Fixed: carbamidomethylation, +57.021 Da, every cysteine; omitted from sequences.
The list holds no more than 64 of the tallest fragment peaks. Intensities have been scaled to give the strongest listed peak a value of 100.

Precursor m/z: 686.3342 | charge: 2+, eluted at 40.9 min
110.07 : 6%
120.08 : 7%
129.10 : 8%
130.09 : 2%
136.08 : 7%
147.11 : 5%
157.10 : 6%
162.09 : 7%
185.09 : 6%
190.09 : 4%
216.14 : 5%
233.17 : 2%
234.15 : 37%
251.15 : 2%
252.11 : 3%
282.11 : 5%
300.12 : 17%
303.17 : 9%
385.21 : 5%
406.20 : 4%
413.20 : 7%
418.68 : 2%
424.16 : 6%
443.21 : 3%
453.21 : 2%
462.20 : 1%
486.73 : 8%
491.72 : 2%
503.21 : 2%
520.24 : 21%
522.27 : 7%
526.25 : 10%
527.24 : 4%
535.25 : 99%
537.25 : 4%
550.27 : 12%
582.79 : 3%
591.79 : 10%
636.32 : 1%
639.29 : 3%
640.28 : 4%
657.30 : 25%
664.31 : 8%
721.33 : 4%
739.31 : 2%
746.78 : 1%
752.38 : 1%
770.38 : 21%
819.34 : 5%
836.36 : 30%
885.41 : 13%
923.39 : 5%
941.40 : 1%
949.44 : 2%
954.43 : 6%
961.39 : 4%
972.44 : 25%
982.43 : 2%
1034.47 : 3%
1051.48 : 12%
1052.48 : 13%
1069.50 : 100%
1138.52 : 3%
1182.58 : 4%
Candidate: [Acetyl]-FLPSDLHNGDSK
Estimated confidence: 99%
Competing matches: n/a
Molecular formula: C60H90N16O21
Monoisotopic mass: 1370.6466 Da
Share of listed intensity explained: 86%
Bonds covered: 10 of 11
Measured neutral mass: 1370.654 Da
Annotation:
y1	147.11
y2	234.15
y4	406.20
y5	520.24
y6	657.30
y7	770.38
y8	885.41
y8^2	443.21
y9	972.44
y9^2	486.73
y10	1069.50
y10^2	535.25
y11	1182.58
y11^2	591.79
b1	190.09
b2	303.17
b10	1138.52
y1-H2O	129.10
y1-NH3	130.09
y2-H2O	216.14
y5-NH3	503.21
y6-H2O	639.29
y6-NH3	640.28
y7-H2O	752.38
y9-H2O	954.43
y10-H2O	1051.48
y10-H2O^2	526.25
y11-H2O^2	582.79
b8-NH3	949.44
a1	162.09
internal PS-CO	157.10
internal PS	185.09
internal LH	251.15
internal HN	252.11
internal PSD-H2O	282.11
internal PSD	300.12
internal LPSD	413.20
internal HNGD	424.16
internal SDLH	453.21
internal PSDLH	550.27
internal PSDLHN	664.31
imm. H	110.07
imm. F	120.08
y10-H2O M+1	1052.48

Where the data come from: Sample: Homo sapiens. The peptides come from proteins digested with trypsin. Fragmentation was done with HCD.